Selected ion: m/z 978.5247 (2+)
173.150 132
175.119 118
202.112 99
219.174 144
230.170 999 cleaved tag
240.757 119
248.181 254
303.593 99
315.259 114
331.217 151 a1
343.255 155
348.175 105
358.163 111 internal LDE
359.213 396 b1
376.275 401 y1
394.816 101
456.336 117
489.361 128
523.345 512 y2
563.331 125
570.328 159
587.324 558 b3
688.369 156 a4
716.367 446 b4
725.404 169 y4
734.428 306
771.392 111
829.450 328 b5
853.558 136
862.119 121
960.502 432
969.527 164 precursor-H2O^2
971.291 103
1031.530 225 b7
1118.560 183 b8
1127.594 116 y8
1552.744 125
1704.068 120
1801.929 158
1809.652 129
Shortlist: {"(tmt)-ELDELMASLSDFK(tmt)": "secure"}
Modified residues: a TMT 6/10/11-plex tag on the N-terminus and a TMT 6/10/11-plex tag on K13; Formula: C81[13C]8H144N16[15N]2O28S; Bond coverage: 9 of 12; Measured neutral mass: 1955.035 Da

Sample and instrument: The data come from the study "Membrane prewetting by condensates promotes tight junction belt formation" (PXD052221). The sample material stems from Canis lupus familiaris. Recorded for this sample: strain: MDCK-II. Enzyme used for proteolysis: trypsin. Data acquired on Orbitrap Fusion Lumos.